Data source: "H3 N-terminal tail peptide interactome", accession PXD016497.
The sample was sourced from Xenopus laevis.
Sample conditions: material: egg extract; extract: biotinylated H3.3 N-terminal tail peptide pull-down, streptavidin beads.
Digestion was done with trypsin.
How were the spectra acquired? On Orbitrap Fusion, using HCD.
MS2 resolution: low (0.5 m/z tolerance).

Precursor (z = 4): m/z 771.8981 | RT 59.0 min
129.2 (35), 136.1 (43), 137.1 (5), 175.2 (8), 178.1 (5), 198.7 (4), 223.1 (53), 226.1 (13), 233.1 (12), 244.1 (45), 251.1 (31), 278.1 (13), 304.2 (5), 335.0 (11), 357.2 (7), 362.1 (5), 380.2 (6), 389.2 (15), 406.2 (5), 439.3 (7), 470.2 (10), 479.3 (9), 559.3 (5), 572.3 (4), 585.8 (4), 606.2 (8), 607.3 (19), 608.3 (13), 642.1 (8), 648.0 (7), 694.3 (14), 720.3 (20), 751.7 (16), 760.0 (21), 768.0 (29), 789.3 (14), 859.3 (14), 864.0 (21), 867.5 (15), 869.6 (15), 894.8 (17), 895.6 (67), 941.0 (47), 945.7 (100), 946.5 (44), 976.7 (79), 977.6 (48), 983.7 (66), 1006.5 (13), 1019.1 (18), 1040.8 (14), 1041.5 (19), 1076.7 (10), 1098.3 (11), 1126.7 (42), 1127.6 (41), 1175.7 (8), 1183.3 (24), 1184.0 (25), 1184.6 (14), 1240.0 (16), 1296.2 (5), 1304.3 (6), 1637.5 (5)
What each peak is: 175.2 (y(1)) | 606.2 (y(5)) | 439.3 (y(7)^2) | 1006.5 (y(8)) | 642.1 (y(10)^2) | 760.0 (y(12)^2) | 894.8 (y(15)^2) | 976.7 (y(16)^2) | 1040.8 (y(17)^2) | 694.3 (y(17)^3) | 1098.3 (y(18)^2) | 1126.7 (y(19)^2) | 751.7 (y(19)^3) | 1183.3 (y(20)^2) | 789.3 (y(20)^3) | 869.6 (y(22)^3) | 945.7 (y(24)^3) | 983.7 (y(25)^3) | 251.1 (b(2)) | 380.2 (b(3)) | 479.3 (b(4)) | 607.3 (b(5)) | 720.3 (b(6)) | 859.3 (y(7)-H2O) | 233.1 (b(2)-H2O) | 362.1 (b(3)-H2O) | 223.1 (a(2)) | 1240.0 (b(21)^2 or y(21)^2) | 136.1 (Imm-Y)
Match: HIEVQILGDKYGNVVHLYERDCSIQR
Match probability: 0.99
Not ruled out: none close
Molecular formula: C135H214N40O41S | Calculated monoisotopic mass: 3083.5611 Da | Mass error: +0.7 ppm | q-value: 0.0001 | Protein match: Pyruvate carboxylase (LOC108715122, A0A1L8GCZ4) | Protein positions: 244-269 | Species: Xenopus laevis